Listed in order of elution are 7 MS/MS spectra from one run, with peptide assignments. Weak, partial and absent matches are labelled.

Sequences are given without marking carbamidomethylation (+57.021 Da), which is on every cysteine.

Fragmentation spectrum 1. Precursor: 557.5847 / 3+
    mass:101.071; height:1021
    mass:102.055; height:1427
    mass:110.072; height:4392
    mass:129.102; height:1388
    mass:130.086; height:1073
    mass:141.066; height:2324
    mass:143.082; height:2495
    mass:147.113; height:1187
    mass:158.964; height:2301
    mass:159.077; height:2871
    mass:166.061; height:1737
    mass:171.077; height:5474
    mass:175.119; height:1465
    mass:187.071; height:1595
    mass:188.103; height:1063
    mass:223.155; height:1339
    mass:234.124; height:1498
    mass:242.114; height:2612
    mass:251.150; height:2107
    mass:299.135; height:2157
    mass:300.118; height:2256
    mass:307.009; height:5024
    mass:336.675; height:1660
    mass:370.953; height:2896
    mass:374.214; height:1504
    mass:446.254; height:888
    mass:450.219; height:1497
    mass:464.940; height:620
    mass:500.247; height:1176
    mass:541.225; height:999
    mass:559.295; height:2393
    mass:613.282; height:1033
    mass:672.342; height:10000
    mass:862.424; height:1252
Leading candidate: GEP[Oxidation]GAP[Oxidation]GENGTP[Oxidation]GQAGAR
How sure: long shot
Peak labels: 101.07 Imm-Q | 102.06 Imm-E | 159.08 a2 | 175.12 y1 | 187.07 b2 | 242.11 P[Oxidation]GA internal | 299.14 P[Oxidation]GQ internal | 300.12 b3 | 336.68 y7++ | 374.21 y4 | 541.23 b6 | 559.30 y6 | 613.28 y13-H2O++ | 672.34 y7

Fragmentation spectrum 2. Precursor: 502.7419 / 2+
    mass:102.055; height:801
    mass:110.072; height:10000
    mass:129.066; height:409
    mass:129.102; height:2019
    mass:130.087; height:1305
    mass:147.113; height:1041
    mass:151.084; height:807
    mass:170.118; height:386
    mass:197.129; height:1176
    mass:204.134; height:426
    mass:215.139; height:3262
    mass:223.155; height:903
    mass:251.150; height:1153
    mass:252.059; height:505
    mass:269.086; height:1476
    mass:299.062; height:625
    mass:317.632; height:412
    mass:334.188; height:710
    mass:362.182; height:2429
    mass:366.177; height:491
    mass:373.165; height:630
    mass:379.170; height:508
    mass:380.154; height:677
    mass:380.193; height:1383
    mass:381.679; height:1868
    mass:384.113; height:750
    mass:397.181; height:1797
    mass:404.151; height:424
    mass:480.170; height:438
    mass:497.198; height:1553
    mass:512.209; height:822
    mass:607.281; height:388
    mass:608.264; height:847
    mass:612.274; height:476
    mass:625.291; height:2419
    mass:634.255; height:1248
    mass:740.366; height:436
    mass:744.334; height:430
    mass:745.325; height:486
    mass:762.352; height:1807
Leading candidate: ELHLDNNK + a sodium ion in place of a proton (+21.982 Da) (site open)
How sure: very likely
Peak labels: 102.06 a1 | 110.07 Imm-H | 129.10 y1-H2O | 130.09 y1-NH3 | 147.11 y1 | 215.14 a2 | 223.16 LH-CO internal | 251.15 LH internal | 252.06 D[Cation:Na]N internal | 362.18 b3-H2O | 373.17 y6-NH3++ | 380.19 b3 | 381.68 y6++ | 512.21 y4 | 607.28 y5-H2O | 608.26 y5-NH3 | 612.27 b5-H2O | 625.29 y5 | 744.33 b6 | 745.33 y6-NH3 | 762.35 y6

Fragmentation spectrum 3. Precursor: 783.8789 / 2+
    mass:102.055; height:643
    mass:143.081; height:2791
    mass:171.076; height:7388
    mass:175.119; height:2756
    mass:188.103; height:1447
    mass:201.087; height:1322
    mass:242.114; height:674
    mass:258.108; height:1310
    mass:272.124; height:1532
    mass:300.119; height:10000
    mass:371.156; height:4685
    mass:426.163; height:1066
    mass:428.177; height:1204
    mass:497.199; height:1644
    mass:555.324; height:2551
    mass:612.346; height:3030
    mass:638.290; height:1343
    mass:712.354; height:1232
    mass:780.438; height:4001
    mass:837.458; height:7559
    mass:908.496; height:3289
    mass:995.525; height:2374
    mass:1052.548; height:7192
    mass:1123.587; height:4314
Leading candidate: GSP[Oxidation]GEAGSAGPAGPP[Oxidation]GLR
How sure: likely
Peak labels: 102.06 Imm-E | 143.08 P[Oxidation]G-CO internal | 171.08 P[Oxidation]G internal | 175.12 y1 | 201.09 SP[Oxidation] internal | 258.11 b3 | 300.12 P[Oxidation]GE internal | 371.16 P[Oxidation]GEA internal | 426.16 b5-H2O | 428.18 P[Oxidation]GEAG internal | 497.20 b6-H2O | 555.32 y5 | 612.35 y6 | 780.44 y8 | 837.46 y9 | 908.50 y10 | 995.53 y11 | 1052.55 y12 | 1123.59 y13

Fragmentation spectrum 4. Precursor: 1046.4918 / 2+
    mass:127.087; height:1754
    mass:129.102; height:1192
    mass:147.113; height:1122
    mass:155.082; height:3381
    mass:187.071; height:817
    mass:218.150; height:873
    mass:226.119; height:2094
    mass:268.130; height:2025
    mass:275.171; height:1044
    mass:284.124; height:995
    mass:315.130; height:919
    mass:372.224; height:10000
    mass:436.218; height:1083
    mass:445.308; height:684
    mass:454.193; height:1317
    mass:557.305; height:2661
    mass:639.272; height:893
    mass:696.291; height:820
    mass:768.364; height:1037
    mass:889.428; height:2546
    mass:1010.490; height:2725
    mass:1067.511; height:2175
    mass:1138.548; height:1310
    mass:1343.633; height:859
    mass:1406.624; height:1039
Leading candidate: GEAGPP[Oxidation]GPAGFAGPP[Oxidation]GADGQPGAK
How sure: long shot
Peak labels: 127.09 GP-CO internal | 129.10 y1-H2O | 147.11 y1 | 155.08 GP internal | 187.07 b2 | 218.15 y2 | 226.12 QP internal | 268.13 GPP[Oxidation] internal | 275.17 y3 | 315.13 b4 | 372.22 y4 | 436.22 PP[Oxidation]GPA internal | 454.19 PP[Oxidation]GAD internal | 557.31 y6 | 889.43 y20++ | 1010.49 y11 | 1067.51 y12 | 1138.55 y13

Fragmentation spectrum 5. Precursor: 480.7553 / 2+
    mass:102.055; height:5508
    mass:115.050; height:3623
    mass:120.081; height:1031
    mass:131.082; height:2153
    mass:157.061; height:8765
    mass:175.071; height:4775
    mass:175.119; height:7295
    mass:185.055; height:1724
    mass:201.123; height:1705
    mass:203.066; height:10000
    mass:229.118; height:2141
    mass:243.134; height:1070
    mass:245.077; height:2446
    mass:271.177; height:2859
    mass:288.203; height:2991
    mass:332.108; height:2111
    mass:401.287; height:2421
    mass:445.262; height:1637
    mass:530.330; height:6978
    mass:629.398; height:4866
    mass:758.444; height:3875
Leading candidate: SDEVEIIR
How sure: near certain
Share of listed intensity explained: 78%
Source protein: Collagen alpha-1(VI) chain (Col6a1, Q04857)
Organism: Mus musculus
Termini: one end was not made by the enzyme
Peak labels: 102.06 Imm-E | 175.07 a2 | 175.12 y1 | 185.06 b2-H2O | 201.12 EV-CO internal | 203.07 b2 | 229.12 EV internal | 243.13 EI internal | 245.08 DE internal | 271.18 y2-NH3 | 288.20 y2 | 332.11 b3 | 401.29 y3 | 530.33 y4 | 629.40 y5 | 758.44 y6

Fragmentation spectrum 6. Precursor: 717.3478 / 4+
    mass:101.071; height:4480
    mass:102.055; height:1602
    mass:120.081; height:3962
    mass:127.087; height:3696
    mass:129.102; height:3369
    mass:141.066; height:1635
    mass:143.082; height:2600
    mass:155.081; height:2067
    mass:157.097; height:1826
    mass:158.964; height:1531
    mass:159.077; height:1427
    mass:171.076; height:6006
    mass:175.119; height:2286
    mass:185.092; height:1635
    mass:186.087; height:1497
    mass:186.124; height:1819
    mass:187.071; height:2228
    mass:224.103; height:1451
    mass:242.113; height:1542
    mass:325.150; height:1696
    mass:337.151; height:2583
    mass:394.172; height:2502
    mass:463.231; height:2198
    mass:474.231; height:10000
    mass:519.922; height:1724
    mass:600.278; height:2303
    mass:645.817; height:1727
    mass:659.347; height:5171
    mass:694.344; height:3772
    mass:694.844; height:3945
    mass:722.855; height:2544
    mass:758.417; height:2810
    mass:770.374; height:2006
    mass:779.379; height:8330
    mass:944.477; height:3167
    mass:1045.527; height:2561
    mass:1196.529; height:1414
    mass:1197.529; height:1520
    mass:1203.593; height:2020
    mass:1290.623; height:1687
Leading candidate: GEQGPAGPP[Oxidation]GFQGLP[Oxidation]GPSGTTGEVGKP[Oxidation]GER
How sure: long shot
Peak labels: 101.07 Imm-Q | 102.06 Imm-E | 120.08 Imm-F | 127.09 GP-CO internal | 129.10 VG-CO internal | 143.08 P[Oxidation]G-CO internal | 155.08 GP internal | 157.10 VG internal | 159.08 a2 | 171.08 P[Oxidation]G internal | 175.12 y1 | 185.09 PS internal | 186.09 QG internal | 186.12 GK internal | 187.07 b2 | 224.10 GPS-H2O internal | 242.11 GPS internal | 325.15 GPP[Oxidation]G internal | 463.23 y14+++ | 474.23 y4 | 519.92 y16+++ | 600.28 PP[Oxidation]GFQG internal | 645.82 y13++ | 659.35 y6 | 694.34 y14++ | 694.84 y14++ M+1 | 722.86 y15++ | 758.42 y7 | 770.37 y16-H2O++ | 779.38 y16++ | 944.48 y9 | 1045.53 y10 | 1196.53 b13 | 1197.53 b13 M+1 | 1203.59 y12 | 1290.62 y13

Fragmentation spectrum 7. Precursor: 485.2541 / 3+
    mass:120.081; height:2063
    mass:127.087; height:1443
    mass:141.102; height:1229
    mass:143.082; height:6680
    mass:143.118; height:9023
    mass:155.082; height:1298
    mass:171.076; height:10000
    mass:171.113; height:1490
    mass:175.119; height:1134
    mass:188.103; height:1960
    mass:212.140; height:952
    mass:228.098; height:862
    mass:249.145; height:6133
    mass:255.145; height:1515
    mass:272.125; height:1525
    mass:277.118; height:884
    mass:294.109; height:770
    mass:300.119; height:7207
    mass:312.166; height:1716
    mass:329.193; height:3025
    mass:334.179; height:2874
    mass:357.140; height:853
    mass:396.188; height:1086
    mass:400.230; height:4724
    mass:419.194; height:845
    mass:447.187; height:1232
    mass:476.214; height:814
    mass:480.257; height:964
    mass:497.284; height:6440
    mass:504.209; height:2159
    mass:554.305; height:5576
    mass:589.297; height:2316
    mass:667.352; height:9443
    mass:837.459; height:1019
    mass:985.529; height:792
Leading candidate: GLP[Oxidation]GEFGLP[Oxidation]GPAGPR
How sure: likely
Peak labels: 120.08 Imm-F | 127.09 GP-CO internal | 143.08 P[Oxidation]G-CO internal | 143.12 a2 | 155.08 GP internal | 171.08 P[Oxidation]G internal | 171.11 b2 | 175.12 y1 | 249.15 y5++ | 255.15 y2-NH3 | 277.12 EF internal | 300.12 P[Oxidation]GE internal | 312.17 y3-NH3 | 329.19 y3 | 334.18 y7++ | 396.19 P[Oxidation]GPAG internal | 400.23 y4 | 447.19 P[Oxidation]GEF internal | 480.26 y5-NH3 | 497.28 y5 | 504.21 P[Oxidation]GEFG internal | 554.31 y6 | 667.35 y7 | 837.46 y9

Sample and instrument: The sample was taken from Mus musculus. Sample conditions: material: plantaris tendon; genotype: wild type; treatment: mechanical overload; time: 7 days overload; extract: 4 M guanidine-HCl soluble fraction. Proteins were subjected to digestion with trypsin. The instrument in this experiment was Q Exactive.